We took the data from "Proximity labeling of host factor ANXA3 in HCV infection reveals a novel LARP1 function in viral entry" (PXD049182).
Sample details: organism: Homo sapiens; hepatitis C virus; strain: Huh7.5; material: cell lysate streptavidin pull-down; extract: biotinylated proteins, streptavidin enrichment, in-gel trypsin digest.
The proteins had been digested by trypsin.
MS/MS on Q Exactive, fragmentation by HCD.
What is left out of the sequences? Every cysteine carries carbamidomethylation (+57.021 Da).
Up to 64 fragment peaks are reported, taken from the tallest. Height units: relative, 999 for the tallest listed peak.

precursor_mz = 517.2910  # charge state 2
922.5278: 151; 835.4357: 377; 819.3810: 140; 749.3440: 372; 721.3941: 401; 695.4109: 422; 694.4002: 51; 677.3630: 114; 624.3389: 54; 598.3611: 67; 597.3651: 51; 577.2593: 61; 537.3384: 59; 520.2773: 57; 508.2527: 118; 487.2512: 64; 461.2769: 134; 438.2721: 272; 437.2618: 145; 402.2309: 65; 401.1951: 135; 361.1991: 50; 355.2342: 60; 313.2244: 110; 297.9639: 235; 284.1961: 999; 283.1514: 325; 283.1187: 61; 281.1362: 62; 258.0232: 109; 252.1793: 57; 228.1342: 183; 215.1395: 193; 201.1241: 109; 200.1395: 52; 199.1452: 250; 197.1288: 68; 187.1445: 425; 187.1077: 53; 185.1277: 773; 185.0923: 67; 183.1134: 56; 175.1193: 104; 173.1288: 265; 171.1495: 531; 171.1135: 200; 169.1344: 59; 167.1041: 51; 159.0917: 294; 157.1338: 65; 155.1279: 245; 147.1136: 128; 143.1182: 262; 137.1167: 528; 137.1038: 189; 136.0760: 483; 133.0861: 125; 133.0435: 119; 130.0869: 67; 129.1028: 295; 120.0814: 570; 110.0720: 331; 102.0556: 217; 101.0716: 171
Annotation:
* 185.13 = y_1 +R[Label:13C(6)15N(4)]
* 461.28 = y_3 +YL
* 624.34 = y_4 +Y
* 721.39 = y_5 +P
* 361.20 = y_5++
* 835.44 = y_6 +N
* 199.15 = b_2 +VV
* 171.15 = a_2
* 136.08 = imm(Y)
Peptide: VVNPYYLR[Label:13C(6)15N(4)]
Match confidence: 0.99
PTMs: a heavy SILAC label on R8
Formula: C43[13C]6H74N8[15N]4O12
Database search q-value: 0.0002
Neutral mass: 1032.567 Da
Stretches of unproven order: Y6-L7